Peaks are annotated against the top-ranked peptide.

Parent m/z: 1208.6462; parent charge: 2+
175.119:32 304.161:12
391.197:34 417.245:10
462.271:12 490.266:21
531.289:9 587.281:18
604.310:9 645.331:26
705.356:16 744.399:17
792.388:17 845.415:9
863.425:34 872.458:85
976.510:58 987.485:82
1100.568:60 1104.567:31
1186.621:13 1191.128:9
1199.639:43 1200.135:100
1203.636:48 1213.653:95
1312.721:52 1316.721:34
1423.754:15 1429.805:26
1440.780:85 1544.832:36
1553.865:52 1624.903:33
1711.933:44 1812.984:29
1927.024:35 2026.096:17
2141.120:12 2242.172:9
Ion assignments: y1 = 175.119; y2 = 304.161; y3 = 417.245; y4 = 531.289; y5 = 645.331; y6 = 744.399; y7 = 872.458; y8 = 987.485; y9 = 1100.568; y10 = 1213.653; y11 = 1312.721; y12 = 1440.780; y13 = 1553.865; y14 = 1624.903; y15 = 1711.933; y16 = 1812.984; y17 = 1927.024; y18 = 2026.096; y19 = 2141.120; b3 = 391.197; b4 = 490.266; b5 = 604.310; b6 = 705.356; b7 = 792.388; b8 = 863.425; b9 = 976.510; b10 = 1104.567; b11 = 1203.636; b12 = 1316.721; b13 = 1429.805; b14 = 1544.832; b20 = 2242.172; y12-NH3 = 1423.754; b5-NH3 = 587.281; b8-H2O = 845.415; b11-NH3 = 1186.621; a4 = 462.271; precursor-H2O(2+) = 1199.639; precursor-NH3(2+) = 1200.135
First choice: KFDVNTSAIQVLIDQVNNLER (prob. 0.99)
Modified residues: none | Formula: C105H174N30O35 | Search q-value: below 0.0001 | Organism: Drosophila melanogaster

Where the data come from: The sample is from Drosophila melanogaster. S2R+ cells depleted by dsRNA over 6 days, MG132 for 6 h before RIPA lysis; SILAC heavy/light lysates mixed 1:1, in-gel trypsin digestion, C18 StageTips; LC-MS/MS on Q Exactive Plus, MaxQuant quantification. Sample conditions: strain: S2R+; material: cells; genotype: control knockdown (lacZ dsRNA). Cleaved with trypsin. The mass spectrometer used was Q Exactive Plus, with HCD as the fragmentation method.